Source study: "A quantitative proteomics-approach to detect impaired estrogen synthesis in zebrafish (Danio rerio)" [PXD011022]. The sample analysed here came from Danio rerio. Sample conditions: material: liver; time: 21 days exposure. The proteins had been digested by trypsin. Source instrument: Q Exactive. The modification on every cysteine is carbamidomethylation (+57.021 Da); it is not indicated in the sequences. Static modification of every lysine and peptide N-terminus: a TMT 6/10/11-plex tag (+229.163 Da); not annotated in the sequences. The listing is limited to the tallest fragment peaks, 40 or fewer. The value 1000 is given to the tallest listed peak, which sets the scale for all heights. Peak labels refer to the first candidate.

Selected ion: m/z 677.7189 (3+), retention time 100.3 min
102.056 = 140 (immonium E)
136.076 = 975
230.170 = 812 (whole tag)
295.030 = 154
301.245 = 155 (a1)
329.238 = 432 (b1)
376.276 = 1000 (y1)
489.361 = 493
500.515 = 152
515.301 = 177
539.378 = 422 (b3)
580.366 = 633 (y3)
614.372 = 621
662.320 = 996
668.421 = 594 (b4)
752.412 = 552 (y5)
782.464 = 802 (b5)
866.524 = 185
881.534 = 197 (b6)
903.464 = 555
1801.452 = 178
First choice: VPIENVIGEVGDGFK
Estimated probability: 99%
Runners-up: none close
Chemical formula: C87[13C]8H153N19[15N]2O27; Matched intensity: 56%; Species: Danio rerio